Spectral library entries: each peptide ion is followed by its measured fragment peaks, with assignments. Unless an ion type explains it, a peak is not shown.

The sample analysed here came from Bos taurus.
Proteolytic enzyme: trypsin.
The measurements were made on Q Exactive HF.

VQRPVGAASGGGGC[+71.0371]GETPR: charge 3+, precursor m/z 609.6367
203.102	30	internal ET-CO
231.096	39	internal ET
272.173	42	y2
354.715	22	b7^2
373.219	26	y3
559.283	100	y5
708.415	32	b7
751.459	27	a8
779.453	48	b8
847.373	65	y8
904.395	51	y9
961.415	62	y10
1048.448	30	y11
Estimated confidence: 99%